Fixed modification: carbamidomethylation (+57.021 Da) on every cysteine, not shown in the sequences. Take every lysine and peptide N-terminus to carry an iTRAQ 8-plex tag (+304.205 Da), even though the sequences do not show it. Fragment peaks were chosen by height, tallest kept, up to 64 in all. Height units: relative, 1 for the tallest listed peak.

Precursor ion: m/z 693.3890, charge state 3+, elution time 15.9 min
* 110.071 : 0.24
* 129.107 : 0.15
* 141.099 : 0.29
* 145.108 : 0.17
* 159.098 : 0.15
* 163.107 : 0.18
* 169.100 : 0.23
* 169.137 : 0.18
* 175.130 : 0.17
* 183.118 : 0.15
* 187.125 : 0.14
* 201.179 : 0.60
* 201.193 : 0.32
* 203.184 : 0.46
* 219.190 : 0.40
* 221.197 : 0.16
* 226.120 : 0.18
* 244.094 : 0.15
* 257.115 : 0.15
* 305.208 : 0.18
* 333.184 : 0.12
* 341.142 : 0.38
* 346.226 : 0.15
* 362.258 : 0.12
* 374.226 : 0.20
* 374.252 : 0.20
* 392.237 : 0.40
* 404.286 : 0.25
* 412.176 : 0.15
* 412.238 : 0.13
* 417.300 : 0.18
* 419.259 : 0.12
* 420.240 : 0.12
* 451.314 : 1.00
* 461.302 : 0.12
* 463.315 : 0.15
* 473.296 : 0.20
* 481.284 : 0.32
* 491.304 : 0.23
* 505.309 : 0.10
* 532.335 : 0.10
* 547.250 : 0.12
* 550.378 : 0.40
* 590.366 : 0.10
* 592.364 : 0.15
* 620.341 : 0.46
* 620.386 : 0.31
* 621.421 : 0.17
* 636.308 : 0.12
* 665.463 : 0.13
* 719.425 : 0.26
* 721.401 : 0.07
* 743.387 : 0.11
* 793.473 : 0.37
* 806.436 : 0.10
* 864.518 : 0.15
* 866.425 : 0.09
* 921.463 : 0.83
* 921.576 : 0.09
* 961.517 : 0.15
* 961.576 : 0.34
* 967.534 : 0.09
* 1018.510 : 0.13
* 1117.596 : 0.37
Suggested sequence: SVEVSDPVPAGDAVK - very high
Theoretical neutral mass: 2077.1517 Da
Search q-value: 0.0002
Taxon: Rattus norvegicus
Observed mass: 2077.145 Da
Order taken from the database: E3-V4, S5-V8, G11-D12
Fragment assignments: 451.314: y1 +K, 550.378: y2 +V, 621.421: y3 +A, 793.473: y5 +GD, 864.518: y6 +A, 961.576: y7 +P, 481.284: y7²⁺, 392.237: b1 +S, 491.304: b2 +V, 719.425: b4 +EV, 1117.596: b8, 721.401: y12-NH3²⁺, 473.296: b2-H2O, 463.315: a2, 592.364: a3, 244.094: int(AGD), 341.142: int(PAGD)

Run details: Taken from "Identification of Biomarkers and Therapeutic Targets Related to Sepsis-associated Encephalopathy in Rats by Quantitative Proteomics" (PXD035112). Sampled organism(s): Rattus norvegicus. Recorded for this sample: strain: Sprague-Dawley; material: whole brain tissue; time: 24 h after surgery; mixed groups: cecal ligation and puncture sepsis and sham surgery. Digestion of the proteins employed trypsin. Data acquired on TripleTOF 5600.